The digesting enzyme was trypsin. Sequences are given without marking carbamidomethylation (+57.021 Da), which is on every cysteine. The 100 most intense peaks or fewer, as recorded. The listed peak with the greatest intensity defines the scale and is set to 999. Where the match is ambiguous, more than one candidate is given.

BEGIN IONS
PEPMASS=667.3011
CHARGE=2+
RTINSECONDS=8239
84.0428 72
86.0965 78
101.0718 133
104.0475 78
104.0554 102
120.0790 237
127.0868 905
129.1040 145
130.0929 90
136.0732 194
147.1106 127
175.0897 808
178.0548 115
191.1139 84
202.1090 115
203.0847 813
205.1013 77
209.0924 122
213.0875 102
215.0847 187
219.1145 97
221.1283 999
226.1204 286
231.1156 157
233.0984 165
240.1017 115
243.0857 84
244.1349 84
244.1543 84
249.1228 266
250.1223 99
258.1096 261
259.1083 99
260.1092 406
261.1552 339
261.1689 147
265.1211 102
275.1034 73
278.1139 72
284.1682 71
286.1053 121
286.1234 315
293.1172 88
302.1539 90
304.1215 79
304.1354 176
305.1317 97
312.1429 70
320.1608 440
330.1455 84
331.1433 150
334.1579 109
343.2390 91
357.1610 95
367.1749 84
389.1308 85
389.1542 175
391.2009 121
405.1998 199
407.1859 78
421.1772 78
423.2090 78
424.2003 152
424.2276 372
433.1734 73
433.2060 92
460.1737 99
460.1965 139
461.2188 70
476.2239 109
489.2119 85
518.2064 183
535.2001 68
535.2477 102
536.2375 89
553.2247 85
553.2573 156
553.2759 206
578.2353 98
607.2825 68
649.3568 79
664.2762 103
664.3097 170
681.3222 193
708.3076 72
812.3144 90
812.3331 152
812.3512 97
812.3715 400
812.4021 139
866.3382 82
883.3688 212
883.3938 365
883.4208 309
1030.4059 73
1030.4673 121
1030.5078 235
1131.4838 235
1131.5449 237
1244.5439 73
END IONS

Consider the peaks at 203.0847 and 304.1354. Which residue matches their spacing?
The spacing of 101.0507 matches threonine (T), whose residue mass is 101.0477.

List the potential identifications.
- AMTFAMQEYNK (prob. 99%)

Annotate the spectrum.
84.0428  immonium E-H2O
101.0718  immonium Q
104.0554  immonium M
120.0790  immonium F
129.1040  y1-H2O
136.0732  immonium Y
147.1106  y1
175.0897  a2
203.0847  b2
244.1349  y2-NH3
261.1552  y2
286.1234  b3-H2O
302.1539  internal TFA-H2O
304.1354  b3
320.1608  internal TFA
331.1433  internal AMQ
389.1542  internal MQE
407.1859  y3-NH3
421.1772  internal QEY
424.2276  y3
433.2060  b4-H2O
535.2477  y4-H2O
536.2375  y4-NH3
553.2573  y4
664.3097  y5-NH3
681.3222  y5
812.3512  y6
866.3382  y7-NH3
883.3938  y7
1030.4673  y8
1131.4838  y9
1244.5439  y10-H2O

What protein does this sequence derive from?
Cystatin (cst3.L, Q4ZJ77), residues 41 to 51; the same sequence is also encoded elsewhere (other genes: 1).

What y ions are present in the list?
y1, y2, y3, y4, y5, y6, y7, y8 and y9.

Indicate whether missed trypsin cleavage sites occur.
There are none.

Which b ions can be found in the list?
b2 and b3.